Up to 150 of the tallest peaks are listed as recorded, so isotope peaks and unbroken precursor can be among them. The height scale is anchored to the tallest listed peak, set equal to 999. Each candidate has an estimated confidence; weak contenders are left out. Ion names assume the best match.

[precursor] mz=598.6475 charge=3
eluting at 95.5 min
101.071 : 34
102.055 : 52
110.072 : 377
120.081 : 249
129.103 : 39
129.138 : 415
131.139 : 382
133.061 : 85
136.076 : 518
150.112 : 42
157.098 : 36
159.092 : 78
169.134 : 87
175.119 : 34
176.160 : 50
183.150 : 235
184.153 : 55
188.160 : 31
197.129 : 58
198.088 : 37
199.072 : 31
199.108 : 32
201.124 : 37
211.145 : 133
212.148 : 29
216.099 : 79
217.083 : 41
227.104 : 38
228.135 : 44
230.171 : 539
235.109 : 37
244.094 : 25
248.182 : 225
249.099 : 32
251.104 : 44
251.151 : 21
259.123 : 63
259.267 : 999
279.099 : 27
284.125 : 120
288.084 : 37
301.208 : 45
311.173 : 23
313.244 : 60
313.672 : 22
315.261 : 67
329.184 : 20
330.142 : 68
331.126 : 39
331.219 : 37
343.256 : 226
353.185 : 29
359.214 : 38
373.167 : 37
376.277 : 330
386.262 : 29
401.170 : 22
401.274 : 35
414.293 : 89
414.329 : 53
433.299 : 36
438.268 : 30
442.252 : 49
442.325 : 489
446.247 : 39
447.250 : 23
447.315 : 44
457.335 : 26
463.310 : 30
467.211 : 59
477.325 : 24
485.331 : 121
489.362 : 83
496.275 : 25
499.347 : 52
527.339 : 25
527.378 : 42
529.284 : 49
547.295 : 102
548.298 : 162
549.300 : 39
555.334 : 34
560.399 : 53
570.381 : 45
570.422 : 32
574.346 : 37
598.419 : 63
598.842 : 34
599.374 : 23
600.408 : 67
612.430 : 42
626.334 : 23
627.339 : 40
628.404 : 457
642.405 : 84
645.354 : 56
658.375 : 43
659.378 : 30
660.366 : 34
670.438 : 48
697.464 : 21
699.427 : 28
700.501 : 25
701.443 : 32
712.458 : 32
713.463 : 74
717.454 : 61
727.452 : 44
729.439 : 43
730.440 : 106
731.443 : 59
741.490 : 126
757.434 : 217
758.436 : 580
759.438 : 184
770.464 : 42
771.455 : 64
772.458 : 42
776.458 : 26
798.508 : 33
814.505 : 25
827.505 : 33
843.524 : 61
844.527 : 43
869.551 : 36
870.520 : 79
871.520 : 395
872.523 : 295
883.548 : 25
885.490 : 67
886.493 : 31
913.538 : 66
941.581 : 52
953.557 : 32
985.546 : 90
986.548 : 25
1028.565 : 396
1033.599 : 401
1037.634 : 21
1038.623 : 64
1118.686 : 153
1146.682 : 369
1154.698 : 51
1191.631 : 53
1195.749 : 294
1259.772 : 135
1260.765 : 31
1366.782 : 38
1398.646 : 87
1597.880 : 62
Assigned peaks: 129.14 [reporter ion] | 131.14 [reporter ion] | 133.06 [y1] | 136.08 [imm Y] | 159.09 [imm W] | 216.10 [y2-H2O] | 217.08 [y2-NH3] | 230.17 [tag ion] | 288.08 [internal GDD] | 311.17 [internal LNT-H2O] | 315.26 [a1] | 329.18 [internal LNT] | 330.14 [y3-H2O] | 331.13 [y3-NH3] | 343.26 [b1] | 401.17 [internal LGDD] | 414.33 [a2] | 442.33 [b2] | 600.41 [a3] | 628.40 [b3] | 741.49 [b4] | 798.51 [b5] | 913.54 [b6] | 1028.57 [b7] | 1191.63 [b8]
Putative peptide: [TMT6plex]-LVWLGDDYAALNTN (firm)
Modifications: a TMT 6/10/11-plex tag on the N-terminus | Elemental formula: C79[13C]4H125N18[15N]O25 | Theoretical neutral mass: 1792.9199 Da | Error: +0.5 ppm | Share of listed intensity explained: 29% | Cleavages seen: 9 of 13 | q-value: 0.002 | Protein: Spore coat protein B (cotB, P07789) | Protein's organism: Bacillus subtilis | Peptide ends: one end was not made by the enzyme

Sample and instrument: Species of origin: Bacillus subtilis PY79. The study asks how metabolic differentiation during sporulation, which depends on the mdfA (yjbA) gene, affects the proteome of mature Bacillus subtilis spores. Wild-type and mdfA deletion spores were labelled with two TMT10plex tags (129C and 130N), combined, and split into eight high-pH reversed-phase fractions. Digested with trypsin. Spectrometer: Orbitrap Fusion.